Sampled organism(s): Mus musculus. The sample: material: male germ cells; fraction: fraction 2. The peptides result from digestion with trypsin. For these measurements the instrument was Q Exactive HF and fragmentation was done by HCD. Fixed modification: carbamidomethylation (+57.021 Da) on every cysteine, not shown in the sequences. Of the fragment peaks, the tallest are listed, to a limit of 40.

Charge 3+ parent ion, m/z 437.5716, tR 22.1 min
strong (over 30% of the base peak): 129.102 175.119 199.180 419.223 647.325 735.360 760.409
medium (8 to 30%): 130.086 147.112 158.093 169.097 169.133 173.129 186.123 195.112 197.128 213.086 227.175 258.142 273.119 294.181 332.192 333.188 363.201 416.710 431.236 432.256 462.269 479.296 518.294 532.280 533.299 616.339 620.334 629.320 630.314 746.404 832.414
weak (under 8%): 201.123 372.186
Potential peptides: {"GKPPVPN[Deamidated]STVSAR": "firm"}
Modified residues: deamidation on N7
Calculated mass: 1309.6990 Da
Cleavages seen: 8 of 12
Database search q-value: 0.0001
Organism: Mus musculus
Neutral mass: 1309.693 Da
Marked peaks: 735.360 y7, 175.119 y1, 294.181 internal PPV, 333.188 y3, 620.334 y6, 432.256 y4, 533.299 y5, 832.414 y8, 186.123 b2, 462.269 b5-NH3, 416.710 y8^2, 479.296 b5, 158.093 y1-NH3, 258.142 internal VSA, 169.097 b2-NH3, 363.201 b4-NH3